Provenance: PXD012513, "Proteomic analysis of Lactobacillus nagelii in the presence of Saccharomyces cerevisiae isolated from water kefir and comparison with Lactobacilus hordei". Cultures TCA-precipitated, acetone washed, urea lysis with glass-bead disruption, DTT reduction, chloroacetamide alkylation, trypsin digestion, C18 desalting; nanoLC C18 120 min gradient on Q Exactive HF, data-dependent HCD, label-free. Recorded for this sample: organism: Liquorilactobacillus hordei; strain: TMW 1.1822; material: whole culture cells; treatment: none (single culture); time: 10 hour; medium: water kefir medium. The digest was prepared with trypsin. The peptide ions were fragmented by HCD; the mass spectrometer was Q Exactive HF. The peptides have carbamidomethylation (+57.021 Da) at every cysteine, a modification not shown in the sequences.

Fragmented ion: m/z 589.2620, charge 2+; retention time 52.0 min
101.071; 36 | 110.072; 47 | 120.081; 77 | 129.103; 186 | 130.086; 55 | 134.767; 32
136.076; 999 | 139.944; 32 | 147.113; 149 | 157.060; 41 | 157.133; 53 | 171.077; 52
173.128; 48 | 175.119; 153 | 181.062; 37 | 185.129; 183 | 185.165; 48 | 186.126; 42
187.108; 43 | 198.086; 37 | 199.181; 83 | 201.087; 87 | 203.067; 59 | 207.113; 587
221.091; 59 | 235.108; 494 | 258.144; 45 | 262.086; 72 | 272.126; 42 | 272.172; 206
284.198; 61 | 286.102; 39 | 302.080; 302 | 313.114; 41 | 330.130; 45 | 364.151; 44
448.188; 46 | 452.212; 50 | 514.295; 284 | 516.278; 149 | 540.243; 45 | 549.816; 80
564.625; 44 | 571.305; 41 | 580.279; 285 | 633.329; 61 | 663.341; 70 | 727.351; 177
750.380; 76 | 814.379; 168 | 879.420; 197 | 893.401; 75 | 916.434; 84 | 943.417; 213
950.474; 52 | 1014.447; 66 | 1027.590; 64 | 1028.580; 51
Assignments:
y1 +K	147.113
y4 +TGM[Oxidation]	452.212
y6 +GA	580.279
y7 +F	727.351
y8 +S	814.379
y9 +E	943.417
y10 +A	1014.447
b2 +YA	235.108
b3 +E	364.151
y1-H2O	129.103
y1-NH3	130.086
y6-CH4SO	516.278
y8-CH4SO	750.380
y9-CH4SO	879.420
a2	207.113
internal AE	201.087
immonium F	120.081
immonium Y	136.076
Top candidate: YAESFGATGM[Oxidation]K
How sure: 99%
Chemical formula: C51H76N12O18S | Error: -2.3 ppm | Bonds covered: 7 of 10 | Protein match: Acetolactate synthase large subunit (BSQ49_01410, A0A3Q8CL59) | Species: Liquorilactobacillus hordei | Observed mass: 1176.509 Da | Order not fixed by the main ion series: G6-A7, T8-M10